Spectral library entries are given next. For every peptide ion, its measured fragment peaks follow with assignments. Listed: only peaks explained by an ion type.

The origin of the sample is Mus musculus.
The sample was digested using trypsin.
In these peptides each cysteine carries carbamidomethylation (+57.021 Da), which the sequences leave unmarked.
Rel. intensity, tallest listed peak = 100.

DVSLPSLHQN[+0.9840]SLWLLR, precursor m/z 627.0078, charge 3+
101.071 1 imm. Q
110.072 13 imm. H
157.097 1 internal PS-CO
159.091 3 imm. W
167.082 4 internal PS-H2O
173.129 10 internal SL-CO
175.119 9 y1
183.149 1 internal LP-CO
185.092 6 internal PS
187.107 100 a2
201.123 3 internal SL
211.144 1 internal LP
215.103 24 b2
223.155 2 internal LH-CO
251.151 4 internal LH
266.123 3 internal HQ
271.176 1 y2-NH3
280.165 6 internal SLP-H2O
284.124 22 b3-H2O
288.203 3 y2
298.174 3 internal SLP
338.181 1 internal SLH
381.152 1 internal HQN[+0.9840]
384.261 1 y3-NH3
397.207 3 b4-H2O
401.285 4 y3
435.234 7 internal PSLH
466.241 1 internal SLHQ
563.294 4 internal PSLHQ
575.806 1 y9-NH3^2
581.292 1 b6-H2O
584.317 25 y9^2
587.367 5 y4
632.349 1 y10-NH3^2
640.855 5 y10^2
675.374 3 y11-H2O^2
678.324 4 internal PSLHQN[+0.9840]
684.375 6 y11^2
700.452 3 y5
723.896 5 y12-H2O^2
724.387 6 y12-NH3^2
732.900 73 y12^2
787.481 18 y6
789.448 5 y13^2
823.959 2 y14-H2O^2
824.444 1 y14-NH3^2
832.959 13 y14^2
885.488 1 y7-NH3
902.507 24 y7
1012.564 2 y8-H2O
1013.541 4 y8-NH3
1030.566 29 y8
1167.624 16 y9
1280.718 3 y10
1367.745 5 y11
1464.794 3 y12
Assignment confidence: 99%

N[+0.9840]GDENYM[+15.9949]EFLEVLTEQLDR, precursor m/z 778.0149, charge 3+
101.071 2 imm. Q
102.055 16 imm. E
120.081 55 imm. F
136.076 5 imm. Y
158.093 2 y1-NH3
173.055 3 b2
175.119 35 y1
185.164 5 internal VL-CO
187.143 3 internal LT-CO
197.127 3 internal LT-H2O
201.123 7 internal EV-CO
213.159 2 internal VL
215.139 7 internal LT
229.117 4 internal EV
233.163 3 internal FL-CO
240.096 2 internal EQ-H2O
243.133 14 internal LE
245.076 2 internal DE
258.107 2 internal EQ
261.159 3 internal FL
273.118 3 y2-NH3
277.084 6 internal M[+15.9949]E
288.083 5 b3
290.146 14 y2
311.105 2 internal YM[+15.9949]
342.201 3 internal LEV
359.155 3 internal TEQ
372.185 2 y6-H2O^2
381.191 3 y6^2
386.201 3 y3-NH3
390.202 3 internal EFL
403.230 12 y3
417.127 4 b4
424.151 6 internal M[+15.9949]EF
425.149 2 internal NYM[+15.9949]
428.727 2 y7-H2O^2
440.148 3 internal YM[+15.9949]E
472.237 2 internal LTEQ
478.264 2 y8-H2O^2
513.278 2 y4-H2O
514.144 5 b5-NH3
514.264 5 y4-NH3
531.166 2 b5
531.288 29 y4
554.190 2 internal ENYM[+15.9949]
642.320 5 y5-H2O
660.330 35 y5
676.217 3 b6-H2O
677.198 7 b6-NH3
694.233 7 b6
743.361 3 y6-H2O
744.351 4 y6-NH3
761.378 100 y6
824.245 5 b7-NH3
841.267 7 b7
856.454 8 y7-H2O
874.462 65 y7
906.306 3 b8-CH4SO
952.302 5 b8-H2O
953.281 7 b8-NH3
955.523 4 y8-H2O
956.507 3 y8-NH3
970.310 26 b8
973.529 27 y8
1053.377 4 b9-CH4SO
1084.569 7 y9-H2O
1089.378 2 a9
1099.368 7 b9-H2O
1100.352 7 b9-NH3
1102.573 21 y9
1117.377 27 b9
1202.465 2 a10
1212.440 3 b10-H2O
1213.447 3 b10-H2O 13C
1215.658 6 y10
1230.460 8 b10
1341.483 2 b11-H2O
1342.486 3 b11-NH3
1359.503 13 b11
1458.568 2 b12
Assignment confidence: 98%